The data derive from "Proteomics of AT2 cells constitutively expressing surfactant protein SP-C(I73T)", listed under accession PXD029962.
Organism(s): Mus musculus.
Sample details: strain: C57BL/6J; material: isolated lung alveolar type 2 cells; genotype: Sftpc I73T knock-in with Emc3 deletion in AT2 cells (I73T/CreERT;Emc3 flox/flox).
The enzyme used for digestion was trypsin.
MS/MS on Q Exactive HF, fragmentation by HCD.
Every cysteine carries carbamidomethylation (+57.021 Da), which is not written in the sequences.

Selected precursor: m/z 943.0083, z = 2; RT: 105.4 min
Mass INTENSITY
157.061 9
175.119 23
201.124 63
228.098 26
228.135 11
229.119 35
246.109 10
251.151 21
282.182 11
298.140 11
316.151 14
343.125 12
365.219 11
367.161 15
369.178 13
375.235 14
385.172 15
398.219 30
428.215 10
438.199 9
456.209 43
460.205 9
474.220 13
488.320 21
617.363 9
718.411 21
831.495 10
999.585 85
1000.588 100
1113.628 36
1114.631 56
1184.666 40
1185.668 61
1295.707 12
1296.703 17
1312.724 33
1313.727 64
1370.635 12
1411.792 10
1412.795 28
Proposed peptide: DISSAVQANPALTELSLR
Probability correct: 99%
Mods: none; Molecular formula: C80H137N23O29; Intensity explained: 66%; Cleavages seen: 13 of 17; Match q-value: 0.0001; Order taken from the database: D1-I2, S4-A5, P10-A11, S16-L17
Matched peaks:
y1	175.119
a2	201.124
internal SSA-H2O	228.098
internal VQ	228.135
b2	229.119
internal SSA	246.109
internal PAL	282.182
b3-H2O	298.140
b3	316.151
y3	375.235
b4-H2O	385.172
b5-H2O	456.209
b5	474.220
y4	488.320
y5	617.363
y6	718.411
y7	831.495
y9	999.585
y9+i	1000.588
y10	1113.628
y11	1184.666
y12-NH3	1295.707
y12-NH3+i	1296.703
y12	1312.724
y13	1411.792